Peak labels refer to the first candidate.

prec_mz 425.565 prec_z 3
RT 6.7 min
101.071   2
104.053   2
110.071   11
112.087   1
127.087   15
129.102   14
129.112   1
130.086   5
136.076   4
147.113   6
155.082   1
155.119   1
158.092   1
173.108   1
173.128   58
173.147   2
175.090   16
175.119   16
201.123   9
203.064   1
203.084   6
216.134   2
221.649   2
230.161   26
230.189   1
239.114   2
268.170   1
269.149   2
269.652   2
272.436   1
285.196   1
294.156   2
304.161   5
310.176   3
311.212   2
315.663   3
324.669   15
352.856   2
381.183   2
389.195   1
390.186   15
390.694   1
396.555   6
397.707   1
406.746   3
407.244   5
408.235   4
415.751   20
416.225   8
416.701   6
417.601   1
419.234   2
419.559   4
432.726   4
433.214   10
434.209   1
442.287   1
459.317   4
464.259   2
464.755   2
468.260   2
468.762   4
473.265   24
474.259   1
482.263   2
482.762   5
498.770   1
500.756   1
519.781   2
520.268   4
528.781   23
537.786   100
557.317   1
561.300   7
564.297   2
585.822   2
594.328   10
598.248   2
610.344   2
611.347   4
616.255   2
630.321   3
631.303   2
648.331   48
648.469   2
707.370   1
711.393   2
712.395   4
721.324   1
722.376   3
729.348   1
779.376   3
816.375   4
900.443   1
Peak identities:
101.071	imm(Q)
112.087	imm(R-NH3)
129.112	imm(R)
158.092	y1-NH3
173.128	a2
175.119	y1
201.123	b2
221.649	y3-NH3²⁺
230.161	y3²⁺
396.555	y9³⁺
406.746	y6-H2O²⁺
415.751	y6²⁺
419.559	prec-H2O³⁺
442.287	y3-NH3
459.317	y3
464.259	y7-H2O²⁺
464.755	y7-NH3²⁺
473.265	y7²⁺
528.781	y8-H2O²⁺
537.786	y8²⁺
557.317	y4-NH3
594.328	y9²⁺
816.375	b7
Call: SLEDQKDKRR - high, 99%
Modified residues: none
Formula: C51H91N19O19
Explained intensity: 51%
Bond coverage: 6 of 9
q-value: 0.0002
Taxon: Akkermansia muciniphila
Precursor neutral mass: 1273.673 Da

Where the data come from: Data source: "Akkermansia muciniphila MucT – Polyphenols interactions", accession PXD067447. The analysed material came from Akkermansia muciniphila ATCC BAA-835. Conditions of this sample: strain: MucT (ATCC BAA-835); material: cells; medium: basal medium; treatment: vehicle control; time: 21 h. Enzymatic digestion was performed using trypsin. Instrument: Orbitrap Exploris 480 (fragmentation by HCD).